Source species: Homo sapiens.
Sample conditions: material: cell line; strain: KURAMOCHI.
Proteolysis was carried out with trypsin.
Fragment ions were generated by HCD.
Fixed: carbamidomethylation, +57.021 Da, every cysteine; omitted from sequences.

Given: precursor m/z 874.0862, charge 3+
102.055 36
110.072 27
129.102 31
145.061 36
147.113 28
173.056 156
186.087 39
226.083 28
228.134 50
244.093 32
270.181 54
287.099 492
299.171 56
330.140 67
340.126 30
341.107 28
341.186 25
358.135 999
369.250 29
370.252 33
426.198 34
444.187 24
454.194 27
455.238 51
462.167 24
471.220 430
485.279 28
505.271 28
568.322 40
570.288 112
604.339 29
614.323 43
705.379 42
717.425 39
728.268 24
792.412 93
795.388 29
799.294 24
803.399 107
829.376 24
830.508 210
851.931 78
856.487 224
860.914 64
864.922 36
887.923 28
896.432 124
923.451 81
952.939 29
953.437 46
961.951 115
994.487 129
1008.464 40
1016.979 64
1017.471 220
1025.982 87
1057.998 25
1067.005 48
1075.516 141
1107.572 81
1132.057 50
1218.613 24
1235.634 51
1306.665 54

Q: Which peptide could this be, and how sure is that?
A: [Carbamyl]-ENALVQMADGNQAQLAMSHLNGHK
Chance of being right: 0.99

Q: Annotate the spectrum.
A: 147.113 [y1]; 455.238 [y4]; 568.322 [y5]; 705.379 [y6]; 792.412 [y7]; 923.451 [y8]; 994.487 [y9]; 1107.572 [y10]; 1235.634 [y11]; 1306.665 [y12]; 803.399 [y15(2+)]; 860.914 [y16(2+)]; 896.432 [y17(2+)]; 961.951 [y18(2+)]; 1025.982 [y19(2+)]; 1075.516 [y20(2+)]; 1132.057 [y21(2+)]; 173.056 [b1]; 287.099 [b2]; 358.135 [b3]; 471.220 [b4]; 570.288 [b5]; 129.102 [y1-18]; 1218.613 [y11-17]; 887.923 [y17-17(2+)]; 952.939 [y18-18(2+)]; 953.437 [y18-17(2+)]; 1016.979 [y19-18(2+)]; 1017.471 [y19-17(2+)]; 1067.005 [y20-17(2+)]; 340.126 [b3-18]; 341.107 [b3-17]; 454.194 [b4-17]; 145.061 [a1]; 330.140 [a3]; 186.087 [int NA]; 228.134 [int VQ]; 244.093 [int ADG]; 299.171 [int NAL]; 102.055 [immonium E]; 110.072 [immonium H]

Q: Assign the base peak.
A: Ion: b3. m/z: 358.135. Corresponds to the first 3 residues (ENA), charge 1+.

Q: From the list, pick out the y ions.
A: y1, y4, y5, y6, y7, y8, y9, y10, y11, y12, y15, y16, y17, y18, y19, y20 and y21.

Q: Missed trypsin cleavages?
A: None.

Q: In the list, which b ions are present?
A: b1, b2, b3, b4 and b5.